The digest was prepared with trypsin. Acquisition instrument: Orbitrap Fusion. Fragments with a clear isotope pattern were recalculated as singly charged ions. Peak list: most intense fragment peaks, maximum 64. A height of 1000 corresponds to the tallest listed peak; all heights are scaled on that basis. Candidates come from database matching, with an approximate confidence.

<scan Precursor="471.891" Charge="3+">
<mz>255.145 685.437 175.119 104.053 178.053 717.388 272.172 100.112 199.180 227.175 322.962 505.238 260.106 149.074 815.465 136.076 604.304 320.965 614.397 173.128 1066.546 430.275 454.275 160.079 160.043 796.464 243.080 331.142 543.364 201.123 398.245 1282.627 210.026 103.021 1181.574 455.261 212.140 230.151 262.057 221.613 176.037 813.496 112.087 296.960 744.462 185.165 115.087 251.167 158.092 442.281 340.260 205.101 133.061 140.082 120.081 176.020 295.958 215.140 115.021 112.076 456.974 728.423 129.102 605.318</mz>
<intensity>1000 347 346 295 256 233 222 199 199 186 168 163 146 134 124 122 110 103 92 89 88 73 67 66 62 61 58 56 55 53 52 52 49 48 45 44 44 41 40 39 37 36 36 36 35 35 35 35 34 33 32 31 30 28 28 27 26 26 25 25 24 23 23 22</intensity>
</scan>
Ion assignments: 175.12 -> y1; 251.17 -> y4^2; 1066.55 -> y8; 1181.57 -> y9; 1282.63 -> y10; 158.09 -> y1-NH3; 205.10 -> a2; 104.05 -> imm. M; 112.09 -> imm. R-NH3; 136.08 -> imm. Y
Proposed peptides: {"MTDYTWDGIRR": "99%"}
Bond coverage: 5 of 10
Measured neutral mass: 1412.651 Da
Order not fixed by the main ion series: Y4-D7, G8-R10